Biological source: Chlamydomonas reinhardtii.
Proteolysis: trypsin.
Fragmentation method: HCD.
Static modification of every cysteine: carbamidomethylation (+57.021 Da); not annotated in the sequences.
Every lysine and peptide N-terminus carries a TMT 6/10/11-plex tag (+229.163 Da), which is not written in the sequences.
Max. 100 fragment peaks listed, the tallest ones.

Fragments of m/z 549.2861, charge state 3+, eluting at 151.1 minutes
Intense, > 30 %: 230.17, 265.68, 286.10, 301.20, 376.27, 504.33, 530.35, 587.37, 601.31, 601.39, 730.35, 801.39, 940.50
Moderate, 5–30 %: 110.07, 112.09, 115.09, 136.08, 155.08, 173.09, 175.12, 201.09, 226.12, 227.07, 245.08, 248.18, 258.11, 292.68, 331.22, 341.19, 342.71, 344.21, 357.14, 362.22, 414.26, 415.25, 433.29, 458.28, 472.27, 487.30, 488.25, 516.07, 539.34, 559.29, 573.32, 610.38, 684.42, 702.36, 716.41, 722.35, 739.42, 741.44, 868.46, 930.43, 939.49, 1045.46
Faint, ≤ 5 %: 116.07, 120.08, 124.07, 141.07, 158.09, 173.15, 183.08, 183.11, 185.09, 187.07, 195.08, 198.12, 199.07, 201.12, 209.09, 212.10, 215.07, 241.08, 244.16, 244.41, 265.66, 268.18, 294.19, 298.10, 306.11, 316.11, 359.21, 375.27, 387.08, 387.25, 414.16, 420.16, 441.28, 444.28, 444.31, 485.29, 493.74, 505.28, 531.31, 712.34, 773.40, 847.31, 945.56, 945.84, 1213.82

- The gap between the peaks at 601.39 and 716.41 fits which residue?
  Gap of 115.02 observed, consistent with residue mass 115.03 for aspartate (D).

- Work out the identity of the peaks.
  y1 = 376.27 | y2 = 504.33 | y3 = 601.39 | y3++ = 301.20 | y4 = 716.41 | b1 = 344.21 | b2 = 415.25 | b3 = 472.27 | b4 = 601.31 | b5 = 730.35 | b6 = 801.39 | b7 = 930.43 | b8 = 1045.46 | y2-NH3 = 487.30 | y2-NH3++ = 244.16 | y3-NH3++ = 292.68 | b5-H2O = 712.34 | a2 = 387.25 | a4 = 573.32 | a5 = 702.36 | a6 = 773.40 | EA-CO internal = 173.09 | EA-H2O internal = 183.08 | GE internal = 187.07 | PQ-CO internal = 198.12 | EA internal = 201.09 | PQ internal = 226.12 | ED-H2O internal = 227.07 | ED internal = 245.08 | AGE internal = 258.11 | GEE-H2O internal = 298.10 | GEE internal = 316.11 | intact tag = 230.17

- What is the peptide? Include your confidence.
  1) NAGEEAEDPQK	0.99

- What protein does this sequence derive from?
  Polycystin cation channel PKD1/PKD2 domain-containing protein (CHLRE_17g715300v5, A0A2K3CPX6), residues 19 to 29.

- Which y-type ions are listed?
  y1, y2, y3 and y4.

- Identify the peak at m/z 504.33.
  The ion observed at m/z 504.33 is y2. It represents the last 2 residues (QK), charge 1+.

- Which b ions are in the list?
  b1, b2, b3, b4, b5, b6, b7 and b8.